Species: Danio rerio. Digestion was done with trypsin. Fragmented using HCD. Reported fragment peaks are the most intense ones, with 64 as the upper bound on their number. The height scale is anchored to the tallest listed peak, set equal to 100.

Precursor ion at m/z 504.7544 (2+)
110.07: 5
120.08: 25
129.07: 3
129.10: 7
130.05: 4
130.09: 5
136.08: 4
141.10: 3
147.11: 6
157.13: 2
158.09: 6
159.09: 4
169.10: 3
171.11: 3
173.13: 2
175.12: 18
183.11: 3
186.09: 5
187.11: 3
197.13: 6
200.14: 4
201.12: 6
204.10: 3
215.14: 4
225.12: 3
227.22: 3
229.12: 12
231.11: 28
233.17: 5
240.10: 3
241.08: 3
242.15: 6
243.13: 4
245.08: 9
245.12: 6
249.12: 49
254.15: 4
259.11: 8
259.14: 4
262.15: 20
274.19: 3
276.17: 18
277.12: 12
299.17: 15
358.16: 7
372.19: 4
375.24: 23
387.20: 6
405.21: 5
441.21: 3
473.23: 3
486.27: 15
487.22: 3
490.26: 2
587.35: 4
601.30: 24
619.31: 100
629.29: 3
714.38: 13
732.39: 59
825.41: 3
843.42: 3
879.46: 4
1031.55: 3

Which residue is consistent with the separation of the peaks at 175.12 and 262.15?
The difference is 87.03, which corresponds to serine (S), residue mass 87.03.

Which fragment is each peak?
y1 +R (175.12), y2 +S (262.15), y3 +I (375.24), y5 +DE (619.31), y6 +L (732.39), y7 +F (879.46), b2 +EF (277.12), y1-NH3 (158.09), y2-NH3 (245.12), y4-H2O (486.27), y5-H2O (601.30), y6-H2O (714.38), b2-H2O (259.11), b3-H2O (372.19), b4-H2O (487.22), a2 (249.12), internal IS-CO (173.13), internal IS-H2O (183.11), internal IS (201.12), internal EI-CO (215.14), internal EI-H2O (225.12), internal LD (229.12), internal EI (243.13), internal DE (245.08), internal LDE (358.16), imm. F (120.08)

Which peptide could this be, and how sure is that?
- EFLDEISR, probability 0.99